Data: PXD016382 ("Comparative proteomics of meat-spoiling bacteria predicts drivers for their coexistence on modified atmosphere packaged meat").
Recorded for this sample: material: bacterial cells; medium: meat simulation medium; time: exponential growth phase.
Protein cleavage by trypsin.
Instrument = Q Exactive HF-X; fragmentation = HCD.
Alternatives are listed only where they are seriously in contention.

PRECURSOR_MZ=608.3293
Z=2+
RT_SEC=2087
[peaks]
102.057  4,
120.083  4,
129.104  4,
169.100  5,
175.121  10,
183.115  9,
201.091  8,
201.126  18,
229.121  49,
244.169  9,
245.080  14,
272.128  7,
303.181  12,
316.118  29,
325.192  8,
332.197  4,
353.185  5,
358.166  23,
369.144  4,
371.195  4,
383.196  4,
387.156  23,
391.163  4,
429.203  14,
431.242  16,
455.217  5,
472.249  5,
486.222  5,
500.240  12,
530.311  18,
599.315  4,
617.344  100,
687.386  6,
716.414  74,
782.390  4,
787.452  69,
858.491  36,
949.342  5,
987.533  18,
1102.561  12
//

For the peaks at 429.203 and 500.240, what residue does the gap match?
The gap amounts to 71.037; the matching residue is alanine (A) at residue mass 71.037.

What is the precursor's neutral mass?
A neutral mass of 1214.644 Da follows from (m/z − 1.00728) × 2.

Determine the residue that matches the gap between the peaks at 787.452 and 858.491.
The spacing of 71.039 matches alanine (A), whose residue mass is 71.037.

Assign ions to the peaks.
y_1 +R = 175.121, y_3 +GA = 303.181, y_4 +Q = 431.242, y_5 +V = 530.311, y_6 +S = 617.344, y_7 +V = 716.414, y_8 +A = 787.452, y_9 +A = 858.491, y_10 +E = 987.533, y_11 +D = 1102.561, b_2 +LD = 229.121, b_3 +E = 358.166, b_4 +A = 429.203, b_5 +A = 500.240, b_6 +V = 599.315, a_2 = 201.126, a_5 = 472.249, EA internal = 201.091, DE internal = 245.080, EAA internal = 272.128, DEA internal = 316.118, EAAV internal = 371.195, DEAA internal = 387.156, immonium E = 102.057

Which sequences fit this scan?
1. LDEAAVSVQGAR, secure, 99%